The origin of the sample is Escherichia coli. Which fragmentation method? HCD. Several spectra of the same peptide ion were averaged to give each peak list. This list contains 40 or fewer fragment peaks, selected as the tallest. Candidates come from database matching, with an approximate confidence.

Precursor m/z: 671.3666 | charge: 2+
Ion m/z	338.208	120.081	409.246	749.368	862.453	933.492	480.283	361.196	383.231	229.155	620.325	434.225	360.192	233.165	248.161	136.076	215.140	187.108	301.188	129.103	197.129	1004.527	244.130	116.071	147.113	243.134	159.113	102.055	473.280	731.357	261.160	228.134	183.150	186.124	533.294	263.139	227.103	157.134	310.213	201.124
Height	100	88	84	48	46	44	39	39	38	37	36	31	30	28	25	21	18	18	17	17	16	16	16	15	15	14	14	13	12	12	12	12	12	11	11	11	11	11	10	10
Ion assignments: 147.113 is y1, 248.161 is y2, 434.225 is y4, 533.294 is y5, 620.325 is y6, 749.368 is y7, 862.453 is y8, 933.492 is y9, 1004.527 is y10, 338.208 is b3, 409.246 is b4, 480.283 is b5, 129.103 is y1-18, 731.357 is y7-18, 197.129 is a2, 310.213 is a3, 159.113 is int. SV-28, 187.108 is int. SV, 215.140 is int. LE-28, 243.134 is int. LE, 244.130 is int. SVG, 102.055 is imm. E
Interpretation: E(pyro)ILAALESVGETK
Confidence: confident
Mods: cyclisation to pyroglutamate on E1
Chemical formula: C59H100N14O21
Matched intensity: 61%